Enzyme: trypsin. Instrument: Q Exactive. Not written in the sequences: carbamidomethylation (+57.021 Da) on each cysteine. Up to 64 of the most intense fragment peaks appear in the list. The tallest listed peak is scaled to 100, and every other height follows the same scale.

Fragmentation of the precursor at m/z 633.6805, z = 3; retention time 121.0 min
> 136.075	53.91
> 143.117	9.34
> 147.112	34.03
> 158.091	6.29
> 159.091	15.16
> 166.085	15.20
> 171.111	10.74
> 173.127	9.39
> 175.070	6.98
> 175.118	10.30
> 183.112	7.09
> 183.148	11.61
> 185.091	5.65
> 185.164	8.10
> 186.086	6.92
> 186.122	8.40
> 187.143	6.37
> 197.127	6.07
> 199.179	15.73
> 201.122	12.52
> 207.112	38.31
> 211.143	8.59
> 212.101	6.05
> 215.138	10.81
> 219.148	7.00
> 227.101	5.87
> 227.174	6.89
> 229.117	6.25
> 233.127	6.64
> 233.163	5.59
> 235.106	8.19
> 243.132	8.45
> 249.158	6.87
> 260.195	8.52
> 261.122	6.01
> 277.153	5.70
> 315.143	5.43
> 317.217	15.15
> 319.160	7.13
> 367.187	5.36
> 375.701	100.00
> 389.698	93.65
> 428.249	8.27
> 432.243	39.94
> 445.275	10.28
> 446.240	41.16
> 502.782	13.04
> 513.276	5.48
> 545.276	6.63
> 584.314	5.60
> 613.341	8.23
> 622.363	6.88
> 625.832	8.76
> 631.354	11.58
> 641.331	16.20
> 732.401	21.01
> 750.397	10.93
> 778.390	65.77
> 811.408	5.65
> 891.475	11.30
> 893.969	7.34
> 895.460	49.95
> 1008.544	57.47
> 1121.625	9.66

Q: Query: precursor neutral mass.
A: Evaluating 3 × (m/z − 1.00728) gives 1898.020 Da.

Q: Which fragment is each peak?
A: 147.112 -> y1, 260.195 -> y2, 317.217 -> y3, 445.275 -> y4, 631.354 -> y5, 732.401 -> y6, 895.460 -> y7, 1008.544 -> y8, 1121.625 -> y9, 171.111 -> b2, 513.276 -> b5, 641.331 -> b6, 778.390 -> b7, 389.698 -> b7^2, 891.475 -> b8, 446.240 -> b8^2, 502.782 -> b9^2, 584.314 -> b10^2, 428.249 -> y4-NH3, 625.832 -> b11-H2O^2, 811.408 -> b14-H2O^2, 143.117 -> a2, 613.341 -> a6, 750.397 -> a7, 158.091 -> internal QG-CO, 186.086 -> internal QG, 199.179 -> internal II-CO, 227.174 -> internal II, 249.158 -> internal IY-CO, 277.153 -> internal IY, 315.143 -> internal WQ, 136.075 -> Y immonium, 159.091 -> W immonium

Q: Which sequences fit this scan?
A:
1. LGGREQHIIYTWQGLK (prob. 0.99)

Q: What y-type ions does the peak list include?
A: y1, y2, y3, y4, y5, y6, y7, y8 and y9.